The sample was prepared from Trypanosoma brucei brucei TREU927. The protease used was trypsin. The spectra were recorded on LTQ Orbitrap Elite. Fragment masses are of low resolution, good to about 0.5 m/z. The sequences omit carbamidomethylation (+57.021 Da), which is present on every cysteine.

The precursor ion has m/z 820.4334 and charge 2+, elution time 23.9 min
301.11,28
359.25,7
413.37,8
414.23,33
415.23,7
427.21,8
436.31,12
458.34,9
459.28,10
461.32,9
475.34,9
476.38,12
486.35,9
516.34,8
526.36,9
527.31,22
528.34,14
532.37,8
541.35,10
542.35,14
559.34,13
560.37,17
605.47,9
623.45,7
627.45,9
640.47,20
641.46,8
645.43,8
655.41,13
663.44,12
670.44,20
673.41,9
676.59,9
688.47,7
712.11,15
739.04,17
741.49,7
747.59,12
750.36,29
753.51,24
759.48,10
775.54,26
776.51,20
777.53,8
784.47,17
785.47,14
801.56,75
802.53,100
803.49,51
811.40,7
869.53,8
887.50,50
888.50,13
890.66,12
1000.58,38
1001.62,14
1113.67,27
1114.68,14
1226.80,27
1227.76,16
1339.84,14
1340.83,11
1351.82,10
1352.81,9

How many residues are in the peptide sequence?
A total of 14 residues.

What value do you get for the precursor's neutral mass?
The m/z less the proton mass (1.00728), all multiplied by 2, is 1638.852 Da.

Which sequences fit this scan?
YHIILLHSCVDAAK (99%)

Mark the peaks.
301.11 b2
414.23 b3
415.23 b3 iso1
486.35 y5-NH3
527.31 b4
623.45 b5-NH3
640.47 b5
641.46 b5 iso1
663.44 y6
670.44 y12^2
676.59 b11^2
712.11 b12^2
739.04 y13^2
747.59 b13^2
750.36 y7
753.51 b6
811.40 p-H2O^2
869.53 y8-H2O
887.50 y8
888.50 y8 iso1
890.66 b7
1000.58 y9
1001.62 y9 iso1
1113.67 y10
1114.68 y10 iso1
1226.80 y11
1227.76 y11 iso1
1339.84 y12
1340.83 y12 iso1
1351.82 b11
1352.81 b11 iso1

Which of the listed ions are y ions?
y6, y7, y8, y9, y10, y11, y12 and y13.

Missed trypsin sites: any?
Count: 0.

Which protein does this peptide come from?
RNA helicase (Tb04.2H8.840, Q583X9), residues 852 to 865.